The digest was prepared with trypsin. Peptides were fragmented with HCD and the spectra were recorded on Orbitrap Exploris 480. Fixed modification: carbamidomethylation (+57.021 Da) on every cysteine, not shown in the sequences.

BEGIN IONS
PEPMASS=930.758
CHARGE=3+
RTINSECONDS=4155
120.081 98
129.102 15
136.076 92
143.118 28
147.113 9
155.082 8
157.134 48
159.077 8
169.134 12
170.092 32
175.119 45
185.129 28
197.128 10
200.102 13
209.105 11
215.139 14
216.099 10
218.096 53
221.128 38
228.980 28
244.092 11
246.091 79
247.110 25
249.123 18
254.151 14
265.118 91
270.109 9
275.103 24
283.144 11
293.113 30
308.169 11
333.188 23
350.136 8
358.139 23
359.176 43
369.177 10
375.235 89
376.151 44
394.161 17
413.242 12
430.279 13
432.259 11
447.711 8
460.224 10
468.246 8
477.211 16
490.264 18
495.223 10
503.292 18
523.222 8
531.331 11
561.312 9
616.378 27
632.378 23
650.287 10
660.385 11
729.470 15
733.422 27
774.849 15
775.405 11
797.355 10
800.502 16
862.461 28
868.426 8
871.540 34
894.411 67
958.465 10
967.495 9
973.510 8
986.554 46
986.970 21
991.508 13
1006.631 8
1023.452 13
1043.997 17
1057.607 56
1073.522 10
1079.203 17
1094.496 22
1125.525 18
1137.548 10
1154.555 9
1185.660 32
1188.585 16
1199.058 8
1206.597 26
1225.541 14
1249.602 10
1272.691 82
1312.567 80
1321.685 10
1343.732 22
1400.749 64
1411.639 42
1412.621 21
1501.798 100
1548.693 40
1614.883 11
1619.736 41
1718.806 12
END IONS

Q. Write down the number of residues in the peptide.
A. 24 amino acid residues.

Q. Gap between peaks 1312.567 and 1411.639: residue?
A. With a residue mass of 99.068, valine (V) matches the gap of 99.072.

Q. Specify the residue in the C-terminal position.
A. R (arginine).

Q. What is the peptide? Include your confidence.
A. EYTFYDGPVVAHVSMAEPFCN[+0.9840]SLR
Confidence: 99%
Next best: nothing close

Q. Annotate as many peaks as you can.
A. {"Imm-F": 120.081, "Imm-Y": 136.076, "y1": 175.119, "internal-GPV": 254.151, "a2": 265.118, "internal-DGP": 270.109, "b2-H2O": 275.103, "b2": 293.113, "internal-DGPV": 369.177, "y3": 375.235, "b3-H2O": 376.151, "b3": 394.161, "y7²⁺": 447.711, "y4": 490.264, "b4-H2O": 523.222, "y5": 650.287, "y13²⁺": 774.849, "y6": 797.355, "y7": 894.411, "y8": 1023.452, "y19²⁺": 1043.997, "y9": 1094.496, "y20²⁺": 1125.525, "y21²⁺": 1199.058, "y10": 1225.541, "y11": 1312.567, "y12": 1411.639, "y13": 1548.693, "y14": 1619.736, "y15": 1718.806}

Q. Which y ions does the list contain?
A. y1, y3, y4, y5, y6, y7, y8, y9, y10, y11, y12, y13, y14, y15, y19, y20 and y21.

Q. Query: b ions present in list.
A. b2 and b3.

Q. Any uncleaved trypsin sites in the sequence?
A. Missed cleavages: none.

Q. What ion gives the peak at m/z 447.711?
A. Peak at m/z 447.711, assigned y7²⁺: the last 7 residues (PFCNSLR), charge 2+.